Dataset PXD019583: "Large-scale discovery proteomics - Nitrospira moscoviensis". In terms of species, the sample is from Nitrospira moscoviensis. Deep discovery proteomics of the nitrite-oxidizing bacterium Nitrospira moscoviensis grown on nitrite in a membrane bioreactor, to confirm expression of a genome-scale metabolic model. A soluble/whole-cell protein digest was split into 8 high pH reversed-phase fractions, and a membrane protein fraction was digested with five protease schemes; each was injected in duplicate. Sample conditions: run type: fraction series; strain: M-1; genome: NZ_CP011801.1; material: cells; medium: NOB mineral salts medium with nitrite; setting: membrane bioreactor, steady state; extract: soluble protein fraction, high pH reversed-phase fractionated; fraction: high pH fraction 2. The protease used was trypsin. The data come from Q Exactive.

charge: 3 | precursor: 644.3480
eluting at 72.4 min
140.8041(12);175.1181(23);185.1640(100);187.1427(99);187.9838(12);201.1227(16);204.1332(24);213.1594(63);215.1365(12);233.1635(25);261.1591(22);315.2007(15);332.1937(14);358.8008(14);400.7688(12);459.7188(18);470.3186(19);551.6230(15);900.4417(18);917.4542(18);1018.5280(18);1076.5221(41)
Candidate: LVIFFVGHTGLTQDAQGK
Confidence: 90%
Next best: n/a
Theoretical neutral mass: 1930.0312 Da; Backbone bonds with an ion: 5 of 17; Protein: Peptidase C14 caspase domain-containing protein (NITMOv2_3180, A0A0K2GFF4); Position in protein: 111-128; Precursor neutral mass: 1930.022 Da; Order not shown by the fragments: L1-V2, I3-H8, G10-A15, G17-K18
Ions assigned: 185.1640 = a2; 187.1427 = int(LT-CO); 204.1332 = y2; 213.1594 = b2; 215.1365 = int(LT); 233.1635 = int(IF-CO); 261.1591 = int(IF); 332.1937 = y3; 900.4417 = y9-NH3; 917.4542 = y9; 1018.5280 = y10